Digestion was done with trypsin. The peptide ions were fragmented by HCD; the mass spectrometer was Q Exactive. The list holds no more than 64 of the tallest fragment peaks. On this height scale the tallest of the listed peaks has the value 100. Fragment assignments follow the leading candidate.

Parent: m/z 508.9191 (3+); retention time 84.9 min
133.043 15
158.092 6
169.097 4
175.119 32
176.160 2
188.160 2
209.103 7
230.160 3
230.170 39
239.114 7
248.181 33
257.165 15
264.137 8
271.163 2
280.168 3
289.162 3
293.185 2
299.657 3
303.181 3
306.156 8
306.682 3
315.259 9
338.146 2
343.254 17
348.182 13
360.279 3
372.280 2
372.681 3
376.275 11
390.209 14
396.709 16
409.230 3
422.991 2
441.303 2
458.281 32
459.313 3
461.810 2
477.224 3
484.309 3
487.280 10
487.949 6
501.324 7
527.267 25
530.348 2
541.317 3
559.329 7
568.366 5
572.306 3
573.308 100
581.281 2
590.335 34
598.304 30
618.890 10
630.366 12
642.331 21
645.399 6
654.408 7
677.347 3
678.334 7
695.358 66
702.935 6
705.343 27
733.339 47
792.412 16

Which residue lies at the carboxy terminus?
R, arginine.

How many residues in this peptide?
Residues: 11.

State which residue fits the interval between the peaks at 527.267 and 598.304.
Gap: 71.037 | Match: alanine (A) | Residue mass: 71.037

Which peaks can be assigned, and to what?
175.119 [y(1)+ +R] | 289.162 [y(2)+ +N] | 390.209 [y(3)+ +T] | 527.267 [y(4)+ +H] | 264.137 [y(4)++] | 598.304 [y(5)+ +A] | 299.657 [y(5)++] | 695.358 [y(6)+ +P] | 348.182 [y(6)++] | 792.412 [y(7)+ +P] | 396.709 [y(7)++] | 343.254 [b(1)+ +[+229.1629]-L] | 458.281 [b(2)+ +D] | 573.308 [b(3)+ +D] | 733.339 [b(4)+ +C[+57.0215]] | 158.092 [y(1)-NH3+] | 581.281 [y(5)-NH3+] | 677.347 [y(6)-H2O+] | 678.334 [y(6)-NH3+] | 315.259 [a(1)+] | 705.343 [a(4)+] | 169.097 [int PA] | 209.103 [int AH] | 239.114 [int HT] | 306.156 [int PAH] | 133.043 [imm C(cam)] | 230.170 [cleaved tag]

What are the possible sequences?
#1 [+229.1629]-LDDC[+57.0215]PPAHTNR (99%)

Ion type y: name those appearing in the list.
y1, y2, y3, y4, y5, y6 and y7.

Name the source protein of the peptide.
Rho GTPase-activating protein 21 (ARHGAP21, Q5T5U3), residues 1149 to 1159.

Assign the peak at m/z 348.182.
m/z 348.182 = y(6)++; the last 6 residues (PAHTNR), charge 2+.

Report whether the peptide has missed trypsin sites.
Zero missed sites.